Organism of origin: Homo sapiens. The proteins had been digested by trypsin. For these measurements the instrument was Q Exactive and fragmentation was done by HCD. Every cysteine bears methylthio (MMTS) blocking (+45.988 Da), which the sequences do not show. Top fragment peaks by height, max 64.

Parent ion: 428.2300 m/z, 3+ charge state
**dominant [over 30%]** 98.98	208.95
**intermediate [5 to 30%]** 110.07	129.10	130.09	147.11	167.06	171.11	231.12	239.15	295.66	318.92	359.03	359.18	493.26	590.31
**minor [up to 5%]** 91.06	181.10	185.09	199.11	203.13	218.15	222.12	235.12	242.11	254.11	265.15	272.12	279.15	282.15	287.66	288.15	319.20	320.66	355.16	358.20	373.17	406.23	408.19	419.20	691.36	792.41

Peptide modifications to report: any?
None to report.

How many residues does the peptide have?
It contains 12 residues.

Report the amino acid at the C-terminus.
K = lysine.

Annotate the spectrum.
110.07 is imm. H, 129.10 is y1-H2O, 130.09 is y1-NH3, 147.11 is y1, 218.15 is y2, 239.15 is b2-H2O, 254.11 is int. PSS-H2O, 272.12 is int. PSS, 287.66 is b5-H2O^2, 288.15 is b5-NH3^2, 295.66 is y6^2, 319.20 is y3, 373.17 is int. TPSS, 406.23 is y4, 493.26 is y5, 590.31 is y6, 691.36 is y7, 792.41 is y8

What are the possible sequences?
QKHPTTPSSTAK - 99%

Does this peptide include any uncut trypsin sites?
Cleavage was missed after K2, for a total of 1.

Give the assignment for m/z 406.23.
m/z 406.23 is assigned as y4, that is, the last 4 residues (STAK), charge 1+.

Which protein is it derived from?
Bromodomain-containing protein 4 (BRD4, O60885), residues 1207 to 1218.

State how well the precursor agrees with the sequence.
Error +0.4 ppm vs. calculated m/z 428.2298.